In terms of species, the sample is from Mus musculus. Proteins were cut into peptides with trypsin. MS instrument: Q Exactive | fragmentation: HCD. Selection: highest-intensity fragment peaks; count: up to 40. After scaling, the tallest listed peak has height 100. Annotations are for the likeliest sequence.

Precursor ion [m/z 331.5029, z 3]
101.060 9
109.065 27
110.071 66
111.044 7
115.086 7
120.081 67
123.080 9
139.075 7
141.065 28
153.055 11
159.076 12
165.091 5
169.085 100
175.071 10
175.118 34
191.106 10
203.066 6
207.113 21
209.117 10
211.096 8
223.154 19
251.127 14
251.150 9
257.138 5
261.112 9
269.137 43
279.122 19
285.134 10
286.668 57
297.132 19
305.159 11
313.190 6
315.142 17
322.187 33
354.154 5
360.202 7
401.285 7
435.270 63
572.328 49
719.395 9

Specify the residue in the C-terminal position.
R (arginine).

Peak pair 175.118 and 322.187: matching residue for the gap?
That is a gap of 147.069, so it matches phenylalanine (F) (residue mass 147.068).

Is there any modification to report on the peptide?
No modification to report.

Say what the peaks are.
175.118: y1, 322.187: y2, 435.270: y3, 572.328: y4, 286.668: y4^2+, 719.395: y5, 360.202: y5^2+, 305.159: y2-NH3, 159.076: a2, 175.071: internal-DS-CO, 203.066: internal-DS, 223.154: internal-HI-CO, 251.150: internal-HI, 257.138: internal-FH-CO, 285.134: internal-FH, 110.071: immonium H, 120.081: immonium F

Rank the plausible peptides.
ADSFHIFR
Probability: 99%
Other contenders: none in contention